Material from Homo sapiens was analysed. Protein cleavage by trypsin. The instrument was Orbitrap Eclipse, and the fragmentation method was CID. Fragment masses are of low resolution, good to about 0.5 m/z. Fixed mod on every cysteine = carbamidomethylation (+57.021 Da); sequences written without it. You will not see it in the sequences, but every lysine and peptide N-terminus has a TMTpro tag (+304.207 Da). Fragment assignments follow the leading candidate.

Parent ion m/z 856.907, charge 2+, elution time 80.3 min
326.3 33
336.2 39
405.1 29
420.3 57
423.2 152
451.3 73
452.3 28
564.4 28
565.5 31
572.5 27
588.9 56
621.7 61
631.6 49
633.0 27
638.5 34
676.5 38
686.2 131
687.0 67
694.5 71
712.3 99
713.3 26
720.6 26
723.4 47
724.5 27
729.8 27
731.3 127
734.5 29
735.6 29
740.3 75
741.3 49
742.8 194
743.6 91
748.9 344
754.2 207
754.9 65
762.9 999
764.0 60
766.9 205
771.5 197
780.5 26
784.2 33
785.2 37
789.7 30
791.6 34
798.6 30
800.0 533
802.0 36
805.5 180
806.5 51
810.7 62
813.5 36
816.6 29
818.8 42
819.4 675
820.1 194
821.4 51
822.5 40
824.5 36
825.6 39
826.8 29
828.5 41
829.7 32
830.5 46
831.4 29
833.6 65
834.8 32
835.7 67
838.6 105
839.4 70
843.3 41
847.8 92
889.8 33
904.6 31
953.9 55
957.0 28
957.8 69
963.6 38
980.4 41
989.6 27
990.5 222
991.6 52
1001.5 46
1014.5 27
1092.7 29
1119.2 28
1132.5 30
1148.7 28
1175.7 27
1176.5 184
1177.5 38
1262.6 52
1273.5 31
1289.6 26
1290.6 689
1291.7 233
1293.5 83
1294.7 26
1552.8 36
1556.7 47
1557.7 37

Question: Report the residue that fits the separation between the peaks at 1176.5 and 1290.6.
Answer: That is a gap of 114.1, so it matches asparagine (N) (residue mass 114.0).

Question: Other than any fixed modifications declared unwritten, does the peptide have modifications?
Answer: None.

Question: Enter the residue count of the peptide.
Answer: 11 residues long.

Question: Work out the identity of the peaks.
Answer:
y3	326.3
y4	423.2
y6	723.4
y8	1001.5
y10	1293.5
b1	420.3
b3	712.3
b5	990.5
b6	1176.5
b7	1290.6
b9++	762.9
b10++	819.4
b7-NH3	1273.5
a7	1262.6
parent-H2O++	847.8
b3 iso1	713.3
y6 iso1	724.5
b5 iso1	991.6
b6 iso1	1177.5
b7 iso1	1291.7
y10 iso1	1294.7

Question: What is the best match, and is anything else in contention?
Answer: DYEFMWNPHLG
Posterior probability: 99%

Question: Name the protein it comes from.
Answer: Creatine kinase B-type (CKB, P12277), residues 268 to 278.

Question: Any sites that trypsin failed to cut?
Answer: None present.

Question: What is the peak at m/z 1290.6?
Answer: m/z 1290.6 is assigned as b7, that is, the first 7 residues (DYEFMWN), charge 1+.